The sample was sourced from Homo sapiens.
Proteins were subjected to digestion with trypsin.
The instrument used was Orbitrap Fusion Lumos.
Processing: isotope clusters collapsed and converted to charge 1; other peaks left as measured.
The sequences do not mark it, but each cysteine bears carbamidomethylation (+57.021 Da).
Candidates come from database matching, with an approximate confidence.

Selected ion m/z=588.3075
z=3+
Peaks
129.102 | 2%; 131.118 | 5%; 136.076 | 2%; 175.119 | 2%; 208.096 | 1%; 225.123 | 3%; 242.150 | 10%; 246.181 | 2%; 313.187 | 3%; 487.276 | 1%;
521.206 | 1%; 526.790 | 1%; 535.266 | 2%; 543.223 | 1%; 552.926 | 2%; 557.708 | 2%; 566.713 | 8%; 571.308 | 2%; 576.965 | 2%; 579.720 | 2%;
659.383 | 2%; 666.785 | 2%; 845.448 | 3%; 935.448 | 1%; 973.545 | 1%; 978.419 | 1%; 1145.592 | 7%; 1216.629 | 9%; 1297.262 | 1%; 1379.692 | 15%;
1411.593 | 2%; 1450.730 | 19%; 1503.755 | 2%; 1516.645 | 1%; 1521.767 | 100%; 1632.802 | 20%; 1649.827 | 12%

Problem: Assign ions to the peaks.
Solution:
  175.119 y1
  659.383 y5
  845.448 y7
  973.545 y8
  487.276 y8++
  1145.592 y10
  1216.629 y11
  1379.692 y12
  1450.730 y13
  1521.767 y14
  1649.827 y15
  242.150 b2
  313.187 b3
  1503.755 y14-H2O
  1632.802 y15-NH3
  225.123 b2-NH3
  136.076 Y immonium

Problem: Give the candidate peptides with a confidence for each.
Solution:
1) LQAAYAGDKADDIQKR: 99%

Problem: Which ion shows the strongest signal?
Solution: The ion observed at m/z 1521.767 is y14. It represents the last 14 residues (AAYAGDKADDIQKR), charge 1+.

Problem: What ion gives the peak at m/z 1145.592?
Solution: m/z 1145.592 represents y10, namely the last 10 residues (GDKADDIQKR), charge 1+.

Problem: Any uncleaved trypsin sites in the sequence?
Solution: 2: after K9 and K15.

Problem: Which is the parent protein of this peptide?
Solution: Spectrin beta chain, non-erythrocytic 1 (SPTBN1, Q01082), residues 1870 to 1885.